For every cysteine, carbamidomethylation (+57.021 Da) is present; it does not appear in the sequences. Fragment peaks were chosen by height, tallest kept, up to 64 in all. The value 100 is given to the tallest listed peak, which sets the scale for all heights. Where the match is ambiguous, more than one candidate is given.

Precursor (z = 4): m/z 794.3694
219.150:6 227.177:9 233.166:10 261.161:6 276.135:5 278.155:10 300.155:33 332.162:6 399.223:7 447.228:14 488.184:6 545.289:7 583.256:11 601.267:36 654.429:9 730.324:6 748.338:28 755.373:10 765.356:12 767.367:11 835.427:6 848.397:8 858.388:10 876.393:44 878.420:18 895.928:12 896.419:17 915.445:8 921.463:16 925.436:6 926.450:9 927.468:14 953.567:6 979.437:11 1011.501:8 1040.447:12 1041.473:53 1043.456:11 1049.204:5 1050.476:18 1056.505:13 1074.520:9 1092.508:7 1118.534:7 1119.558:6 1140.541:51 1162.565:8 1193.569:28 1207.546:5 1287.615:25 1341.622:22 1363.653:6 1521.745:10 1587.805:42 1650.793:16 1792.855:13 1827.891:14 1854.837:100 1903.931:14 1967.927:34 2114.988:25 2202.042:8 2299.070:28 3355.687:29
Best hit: CPETLFQPSFIGM(+15.99)ESAGIHETAYNSIMK
Estimated confidence: 0.90
Not ruled out: CPETLFQPSFIGM(+15.99)ESAGIHETTYNGIMK 0.05
Different peptides fit this precursor.
PTMs: oxidation on M13 | Formula: C139H212N34O45S3 | Intensity explained: 53% | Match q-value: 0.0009 | Observed mass: 3173.448 Da | Residues the ladder does not order: C1-T4, G12-M13, S15-A16, G17-I18, T21-A22, Y23-I26, M27-K28
Peaks accounted for, taking the likeliest candidate: LF-CO internal (233.17), LF internal (261.16), FQ internal (276.14), y2 (278.16), PSF internal (332.16), b4 (488.18), b5-H2O (583.26), b5 (601.27), b6-H2O (730.32), b6 (748.34), y6 (755.37), a7 (848.40), b7-H2O (858.39), b7 (876.39), y24 3+ (896.42), y8 (927.47), b9-NH3 (1043.46), y9 (1056.51), y20-H2O 2+ (1092.51), y10 (1193.57), b10 (1207.55), y23 2+ (1287.62), y12 (1363.65), y14 (1521.75), y15 (1650.79), y17 (1854.84), y18-CH4SO (1903.93), y18 (1967.93), y19 (2114.99), y20 (2202.04), y21 (2299.07)

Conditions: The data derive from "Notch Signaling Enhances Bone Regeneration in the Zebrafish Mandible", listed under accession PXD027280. Derived from Danio rerio. The sample: material: regenerating mandible tissue. Protease for the digest: trypsin. The instrument in this experiment was Q Exactive HF. The peak lists were processed by MaxQuant, which moves fragments of known charge to their 1+ m/z.